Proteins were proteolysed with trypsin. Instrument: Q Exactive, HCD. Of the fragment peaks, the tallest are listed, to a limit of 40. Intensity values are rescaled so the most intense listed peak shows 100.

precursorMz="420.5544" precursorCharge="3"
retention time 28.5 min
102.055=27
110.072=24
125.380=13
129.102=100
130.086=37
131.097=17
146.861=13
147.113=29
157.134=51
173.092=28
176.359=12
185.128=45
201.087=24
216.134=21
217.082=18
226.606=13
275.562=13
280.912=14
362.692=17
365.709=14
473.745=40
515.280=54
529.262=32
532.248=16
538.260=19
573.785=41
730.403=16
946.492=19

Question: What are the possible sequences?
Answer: LAETDSKPEAAK
Est. probability: 0.99

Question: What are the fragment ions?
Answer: imm. E (102.06); y1-H2O+ (129.10); y1-NH3+ (130.09); y1+ (147.11); a2+ (157.13); int(AE-CO) (173.09); b2+ (185.13); int(AE) (201.09); int(SK) (216.13); int(TD) (217.08); y7++ (365.71); y9++ (473.75); y5+ (515.28); y10-H2O++ (529.26); y10++ (538.26); y11++ (573.79); y7+ (730.40); y9+ (946.49)

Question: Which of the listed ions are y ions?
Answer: y1, y5, y7, y9, y10 and y11.

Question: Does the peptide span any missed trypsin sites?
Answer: The peptide contains none.

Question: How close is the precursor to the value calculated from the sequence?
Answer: The theoretical value, m/z 420.5541, yields a relative error of +0.7 ppm.